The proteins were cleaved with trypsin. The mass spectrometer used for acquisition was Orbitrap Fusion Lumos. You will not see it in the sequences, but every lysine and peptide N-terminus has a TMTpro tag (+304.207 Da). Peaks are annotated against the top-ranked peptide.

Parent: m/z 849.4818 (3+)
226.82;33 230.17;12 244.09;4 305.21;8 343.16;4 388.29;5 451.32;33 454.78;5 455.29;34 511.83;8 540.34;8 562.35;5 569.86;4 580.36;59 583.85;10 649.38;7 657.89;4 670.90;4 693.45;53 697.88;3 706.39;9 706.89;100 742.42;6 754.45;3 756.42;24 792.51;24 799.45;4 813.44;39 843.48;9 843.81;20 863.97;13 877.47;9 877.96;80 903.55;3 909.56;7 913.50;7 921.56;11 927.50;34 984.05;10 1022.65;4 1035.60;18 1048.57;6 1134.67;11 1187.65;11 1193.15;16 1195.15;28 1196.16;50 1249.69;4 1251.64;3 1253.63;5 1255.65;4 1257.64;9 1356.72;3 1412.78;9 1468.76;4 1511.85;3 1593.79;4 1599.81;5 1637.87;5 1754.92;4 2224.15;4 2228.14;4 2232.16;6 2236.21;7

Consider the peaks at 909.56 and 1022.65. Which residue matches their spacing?
Observed difference: 113.09. Matching residue: leucine or isoleucine (L/I). Residue mass: 113.08.

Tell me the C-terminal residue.
It is lysine (K).

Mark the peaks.
internal-NE (244.09), tag ion (305.21), internal-VNE (343.16), y1 (451.32), b3²⁺ (455.29), b4²⁺ (511.83), b5²⁺ (540.34), y2-H2O (562.35), y2 (580.36), b6²⁺ (583.85), b7²⁺ (649.38), y3 (693.45), b8-H2O²⁺ (697.88), b8²⁺ (706.89), b9²⁺ (756.42), y4 (792.51), b10²⁺ (813.44), parent-H2O³⁺ (843.48), parent-NH3³⁺ (843.81), b11²⁺ (877.96), y5-H2O (903.55), b3 (909.56), y5 (921.56), b12²⁺ (927.50), b13²⁺ (984.05), b4 (1022.65), y6 (1035.60), b14²⁺ (1048.57), y7 (1134.67), y8 (1249.69), b8 (1412.78), b9 (1511.85), y12 (1637.87), b11 (1754.92)

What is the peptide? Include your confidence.
#1 GKDLGSMDVNEVIEK [99%]

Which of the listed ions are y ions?
y1, y2, y3, y4, y5, y6, y7, y8 and y12.

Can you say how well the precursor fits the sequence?
Against the calculated m/z of 849.4821, the error is -0.3 ppm.

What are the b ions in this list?
b3, b4, b5, b6, b7, b8, b9, b10, b11, b12, b13 and b14.